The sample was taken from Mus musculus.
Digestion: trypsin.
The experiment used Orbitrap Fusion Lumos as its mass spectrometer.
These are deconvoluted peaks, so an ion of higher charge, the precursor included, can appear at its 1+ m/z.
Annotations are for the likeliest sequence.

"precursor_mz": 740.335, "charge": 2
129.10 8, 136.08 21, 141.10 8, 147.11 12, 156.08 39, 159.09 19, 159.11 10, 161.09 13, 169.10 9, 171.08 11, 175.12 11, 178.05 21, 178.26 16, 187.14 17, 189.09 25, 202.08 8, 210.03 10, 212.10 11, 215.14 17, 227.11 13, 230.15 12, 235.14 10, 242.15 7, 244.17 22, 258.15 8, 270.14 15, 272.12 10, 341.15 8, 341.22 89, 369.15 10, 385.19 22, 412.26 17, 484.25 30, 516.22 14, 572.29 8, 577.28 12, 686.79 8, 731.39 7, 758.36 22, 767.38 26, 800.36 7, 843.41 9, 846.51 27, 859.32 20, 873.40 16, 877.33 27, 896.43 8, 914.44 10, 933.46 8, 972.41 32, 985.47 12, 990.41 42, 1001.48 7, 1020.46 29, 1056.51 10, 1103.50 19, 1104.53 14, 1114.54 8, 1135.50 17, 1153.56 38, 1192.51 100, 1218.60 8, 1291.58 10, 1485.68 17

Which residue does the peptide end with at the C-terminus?
Lysine [K].

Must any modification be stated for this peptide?
Yes. The peptide carries the following: carbamidomethylation on C9.

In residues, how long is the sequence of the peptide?
It has 13 residues.

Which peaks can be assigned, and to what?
{"147.11": "y1 +K", "244.17": "y2 +P", "341.22": "y3 +P", "412.26": "y4 +A", "572.29": "y5 +C(cam)", "758.36": "y6 +W", "873.40": "y7 +D", "1020.46": "y8 +F", "1135.50": "y9 +D", "1192.51": "y10 +G", "1291.58": "y11 +V", "189.09": "b2 +TS", "129.10": "y1-H2O", "171.08": "b2-H2O", "270.14": "b3-H2O", "161.09": "a2", "272.12": "internal-VGD", "159.09": "imm. W"}

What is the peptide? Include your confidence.
TSVGDFDWC(cam)APPK [0.99]

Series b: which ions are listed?
b2.

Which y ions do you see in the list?
y1, y2, y3, y4, y5, y6, y7, y8, y9, y10 and y11.

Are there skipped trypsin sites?
None were missed.

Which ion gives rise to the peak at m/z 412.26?
Peak m/z 412.26 -> y4: the last 4 residues (APPK), charge 1+.